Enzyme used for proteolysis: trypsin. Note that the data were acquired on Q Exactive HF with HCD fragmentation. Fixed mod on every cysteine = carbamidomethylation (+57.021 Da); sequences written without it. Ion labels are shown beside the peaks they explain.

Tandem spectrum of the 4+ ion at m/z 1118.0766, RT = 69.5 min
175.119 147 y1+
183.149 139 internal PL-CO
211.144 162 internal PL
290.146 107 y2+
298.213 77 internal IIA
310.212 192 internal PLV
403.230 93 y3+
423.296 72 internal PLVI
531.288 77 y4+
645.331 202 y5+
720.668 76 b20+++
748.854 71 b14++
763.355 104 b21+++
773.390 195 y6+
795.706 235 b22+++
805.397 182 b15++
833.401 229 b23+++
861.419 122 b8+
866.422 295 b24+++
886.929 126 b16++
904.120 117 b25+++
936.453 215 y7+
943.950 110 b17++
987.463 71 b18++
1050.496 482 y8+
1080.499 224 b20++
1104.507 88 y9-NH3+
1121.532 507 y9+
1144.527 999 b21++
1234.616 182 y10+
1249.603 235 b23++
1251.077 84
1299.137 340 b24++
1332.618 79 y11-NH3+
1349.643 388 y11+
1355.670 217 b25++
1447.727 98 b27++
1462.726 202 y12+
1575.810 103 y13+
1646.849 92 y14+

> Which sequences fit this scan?
RGDVFANTPGSAHWIYNSGEQPLVIIALLDIANYQNQLDR
Estimated confidence: 99%

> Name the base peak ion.
m/z 1144.527 = b21++; the first 21 residues (RGDVFANTPGSAHWIYNSGEQ), charge 2+.

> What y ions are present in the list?
y1, y2, y3, y4, y5, y6, y7, y8, y9, y10, y11, y12, y13 and y14.